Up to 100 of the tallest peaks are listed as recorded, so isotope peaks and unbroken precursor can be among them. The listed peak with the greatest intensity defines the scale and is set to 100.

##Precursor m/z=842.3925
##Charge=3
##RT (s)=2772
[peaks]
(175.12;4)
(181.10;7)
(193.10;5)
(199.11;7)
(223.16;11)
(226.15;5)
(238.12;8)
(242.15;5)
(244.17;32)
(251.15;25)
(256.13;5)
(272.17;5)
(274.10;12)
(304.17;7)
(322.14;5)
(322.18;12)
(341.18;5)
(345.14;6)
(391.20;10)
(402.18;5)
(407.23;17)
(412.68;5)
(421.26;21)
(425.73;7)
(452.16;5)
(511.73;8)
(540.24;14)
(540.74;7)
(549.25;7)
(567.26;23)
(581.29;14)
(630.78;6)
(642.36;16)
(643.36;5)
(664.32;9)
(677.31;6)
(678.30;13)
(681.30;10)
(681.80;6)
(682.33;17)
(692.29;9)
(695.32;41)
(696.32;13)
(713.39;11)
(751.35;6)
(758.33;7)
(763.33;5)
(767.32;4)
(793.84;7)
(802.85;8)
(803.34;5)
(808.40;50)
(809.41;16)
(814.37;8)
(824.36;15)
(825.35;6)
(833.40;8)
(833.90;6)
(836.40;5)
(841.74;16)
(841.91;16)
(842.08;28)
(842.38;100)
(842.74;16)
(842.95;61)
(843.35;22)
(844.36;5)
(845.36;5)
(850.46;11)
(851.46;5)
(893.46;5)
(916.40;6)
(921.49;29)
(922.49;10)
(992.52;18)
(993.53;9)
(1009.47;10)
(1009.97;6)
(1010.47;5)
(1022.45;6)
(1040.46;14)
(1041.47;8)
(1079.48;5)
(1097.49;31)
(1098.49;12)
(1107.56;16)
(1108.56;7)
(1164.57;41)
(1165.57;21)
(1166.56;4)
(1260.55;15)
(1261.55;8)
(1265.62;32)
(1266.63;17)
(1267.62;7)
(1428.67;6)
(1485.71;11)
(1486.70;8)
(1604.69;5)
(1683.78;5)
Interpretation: HLAVC[Carbamidomethyl]TC[Carbamidomethyl]PTGYTGDALIQC[Carbamidomethyl]YPK (99%)
Theoretical neutral mass: 2524.1549 Da | Matched intensity: 66% | Backbone bonds with an ion: 17 of 21 | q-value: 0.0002 | Residues whose order the peaks leave open: H1-L2, C7-T9, P21-K22
Fragment assignments: 808.40 [y6]; 1164.57 [y10]; 695.32 [y5]; 244.17 [y2]; 1265.62 [y11]; 1097.49 [b10]; 921.49 [y7]; 251.15 [b2]; 567.26 [y4]; 1165.57 [y10 M+1]; 421.26 [b4]; 992.52 [y8]; 682.33 [b6]; 1266.63 [y11 M+1]; 407.23 [y3]; 809.41 [y6 M+1]; 1107.56 [y9]; 1260.55 [b11]; 824.36 [b7-H2O]; 540.24 [b10-H2O++]; 1040.46 [b9]; 581.29 [b5]; 696.32 [y5 M+1]; 678.30 [y5-NH3]; 1098.49 [b10 M+1]; 322.18 [b3]; 274.10 [int. TGD]; 223.16 [a2]; 1485.71 [y13]; 681.30 [b12++]; 922.49 [y7 M+1]; 664.32 [b6-H2O]; 993.53 [y8 M+1]; 1261.55 [b11 M+1]; 238.12 [int. PTG-H2O]; 511.73 [b9-H2O++]; 833.40 [y15-H2O++]; 802.85 [b15++]; 1041.47 [b9 M+1]; 1486.70 [y13 M+1]; 1267.62 [y11 M+2]; 540.74 [b10-H2O++ M+1]; 793.84 [b15-H2O++]; 181.10 [int. PT-H2O]; 199.11 [int. PT]; 1108.56 [y9 M+1]; 758.33 [b14-H2O++]; 549.25 [b10++]; 304.17 [b3-H2O]; 833.90 [y15-H2O++ M+1]; 1428.67 [y12]; 630.78 [b11++]; 345.14 [int. TGDA]; 681.80 [b12++ M+1]; 825.35 [b7-H2O M+1]; 1022.45 [b9-H2O]; 1079.48 [b10-H2O]; 256.13 [int. PTG]; 242.15 [int. IQ]; 1604.69 [b15]; 226.15 [y2-H2O]; 402.18 [int. IQC[Carbamidomethyl]]; 452.16 [int. QC[Carbamidomethyl]Y]; 412.68 [b7-H2O++]; 322.14 [int. TGY]; 767.32 [b14++]

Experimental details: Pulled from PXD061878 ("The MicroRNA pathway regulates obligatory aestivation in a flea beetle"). Sample from Psylliodes chrysocephalus. Sample details: material: whole body, adult females (pool of 4). The digestion used trypsin. The fragmentation method was HCD, and the measurements were made on Q Exactive.